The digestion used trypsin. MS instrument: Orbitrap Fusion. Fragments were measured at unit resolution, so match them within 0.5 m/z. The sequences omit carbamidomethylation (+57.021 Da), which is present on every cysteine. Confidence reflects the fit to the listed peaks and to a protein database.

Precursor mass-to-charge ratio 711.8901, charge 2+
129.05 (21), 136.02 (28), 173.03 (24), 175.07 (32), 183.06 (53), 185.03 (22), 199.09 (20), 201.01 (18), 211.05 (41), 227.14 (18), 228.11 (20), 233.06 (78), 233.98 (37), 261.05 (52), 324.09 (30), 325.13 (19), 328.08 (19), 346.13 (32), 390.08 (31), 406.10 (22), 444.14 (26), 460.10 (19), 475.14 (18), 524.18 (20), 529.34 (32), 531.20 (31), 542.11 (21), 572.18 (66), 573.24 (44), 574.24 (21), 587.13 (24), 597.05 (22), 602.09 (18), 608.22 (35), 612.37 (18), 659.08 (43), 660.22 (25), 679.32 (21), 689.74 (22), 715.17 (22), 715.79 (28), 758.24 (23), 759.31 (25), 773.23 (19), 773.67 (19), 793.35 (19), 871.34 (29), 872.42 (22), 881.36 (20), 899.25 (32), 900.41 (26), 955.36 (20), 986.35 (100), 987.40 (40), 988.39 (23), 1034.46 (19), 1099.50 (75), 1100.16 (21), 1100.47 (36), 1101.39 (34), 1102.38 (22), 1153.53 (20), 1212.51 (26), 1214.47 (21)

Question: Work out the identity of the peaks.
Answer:
- 175.07: y1
- 608.22: y5
- 899.25: y7
- 986.35: y8
- 1099.50: y9
- 1212.51: y10
- 211.05: b2
- 324.09: b3
- 524.18: b5
- 406.10: y3-17
- 881.36: y7-18
- 183.06: a2
- 136.02: imm. Y
- 987.40: y8 isotope

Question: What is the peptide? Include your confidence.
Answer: IPILSYQGQTFR (confidence 99%)

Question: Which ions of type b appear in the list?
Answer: b2, b3 and b5.

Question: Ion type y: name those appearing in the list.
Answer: y1, y5, y7, y8, y9 and y10.

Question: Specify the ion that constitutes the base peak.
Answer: m/z 986.35 represents y8, namely the last 8 residues (SYQGQTFR), charge 1+.

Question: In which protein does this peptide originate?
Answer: Uncharacterized protein (Tery_3625, Q10YH9), residues 23 to 34.